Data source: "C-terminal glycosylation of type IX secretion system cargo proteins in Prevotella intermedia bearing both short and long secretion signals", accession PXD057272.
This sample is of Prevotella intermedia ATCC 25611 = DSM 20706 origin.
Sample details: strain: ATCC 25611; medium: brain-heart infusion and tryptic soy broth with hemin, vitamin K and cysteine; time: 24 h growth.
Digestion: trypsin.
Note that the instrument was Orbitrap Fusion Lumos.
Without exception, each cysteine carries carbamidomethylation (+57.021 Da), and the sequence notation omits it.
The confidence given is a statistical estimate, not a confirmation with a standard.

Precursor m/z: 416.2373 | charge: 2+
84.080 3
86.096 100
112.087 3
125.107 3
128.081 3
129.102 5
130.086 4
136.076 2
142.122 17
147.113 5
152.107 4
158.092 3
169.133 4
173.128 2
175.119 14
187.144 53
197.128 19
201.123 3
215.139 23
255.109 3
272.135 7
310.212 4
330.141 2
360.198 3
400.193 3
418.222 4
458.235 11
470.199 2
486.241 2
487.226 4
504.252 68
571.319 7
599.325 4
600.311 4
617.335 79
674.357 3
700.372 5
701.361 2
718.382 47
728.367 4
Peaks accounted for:
175.119: y1 +R
360.198: y3 +AN
504.252: y5 +SG
617.335: y6 +L
718.382: y7 +T
215.139: b2 +IT
158.092: y1-NH3
272.135: y2-NH3
400.193: y4-NH3
486.241: y5-H2O
487.226: y5-NH3
599.325: y6-H2O
600.311: y6-NH3
700.372: y7-H2O
701.361: y7-NH3
197.128: b2-H2O
310.212: b3-H2O
187.144: a2
173.128: internal LS-CO
201.123: internal LS
330.141: internal SGAN
86.096: imm(L/I)
112.087: imm(R-NH3)
What it could be:
1. ITLSGANR, 99%
Mods: none
Precursor mass error: -1.2 ppm
Share of listed intensity explained: 85%
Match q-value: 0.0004